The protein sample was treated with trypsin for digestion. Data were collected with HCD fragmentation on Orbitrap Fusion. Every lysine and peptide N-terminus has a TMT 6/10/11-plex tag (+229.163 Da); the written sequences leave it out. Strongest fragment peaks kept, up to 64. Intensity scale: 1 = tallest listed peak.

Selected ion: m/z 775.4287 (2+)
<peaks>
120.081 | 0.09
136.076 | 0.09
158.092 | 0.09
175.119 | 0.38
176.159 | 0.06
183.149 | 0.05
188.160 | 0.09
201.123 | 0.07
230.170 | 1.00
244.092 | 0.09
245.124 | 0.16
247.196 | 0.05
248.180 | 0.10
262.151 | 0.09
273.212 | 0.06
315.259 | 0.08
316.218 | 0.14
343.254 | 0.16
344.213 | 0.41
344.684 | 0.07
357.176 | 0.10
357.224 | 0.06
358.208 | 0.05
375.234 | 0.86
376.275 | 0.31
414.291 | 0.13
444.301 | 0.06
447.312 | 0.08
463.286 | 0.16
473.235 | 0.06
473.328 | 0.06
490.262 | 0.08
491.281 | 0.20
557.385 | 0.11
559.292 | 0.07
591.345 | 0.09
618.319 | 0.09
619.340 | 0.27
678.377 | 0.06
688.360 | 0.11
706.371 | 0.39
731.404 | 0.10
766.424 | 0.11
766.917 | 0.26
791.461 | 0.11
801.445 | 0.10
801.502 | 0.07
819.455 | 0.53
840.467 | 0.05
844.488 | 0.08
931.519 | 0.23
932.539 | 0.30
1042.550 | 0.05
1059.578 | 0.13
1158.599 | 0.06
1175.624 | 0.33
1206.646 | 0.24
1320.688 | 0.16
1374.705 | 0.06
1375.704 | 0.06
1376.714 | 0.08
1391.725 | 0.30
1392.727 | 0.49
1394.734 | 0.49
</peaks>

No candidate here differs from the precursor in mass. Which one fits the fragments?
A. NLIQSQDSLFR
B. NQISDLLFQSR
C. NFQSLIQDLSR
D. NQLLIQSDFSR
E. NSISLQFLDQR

Answer: C, NFQSLIQDLSR. Number of matched b and y ions: 3 for A, 4 for B, 17 for C, 4 for D and 3 for E.

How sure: 0.99
Identified fragments:
175.119,y1
262.151,y2
375.234,y3
490.262,y4
618.319,y5
731.404,y6
844.488,y7
931.519,y8
1059.578,y9
1206.646,y10
344.213,b1
491.281,b2
619.340,b3
706.371,b4
819.455,b5
932.539,b6
1175.624,b8
158.092,y1-NH3
245.124,y2-NH3
357.224,y3-H2O
358.208,y3-NH3
473.235,y4-NH3
1042.550,y9-NH3
688.360,b4-H2O
801.445,b5-H2O
1158.599,b8-NH3
316.218,a1
463.286,a2
591.345,a3
678.377,a4
791.461,a5
766.424,prec-H2O^2
766.917,prec-NH3^2
201.123,SL internal
244.092,QD internal
357.176,IQD internal
120.081,Imm-F
230.170,tag ion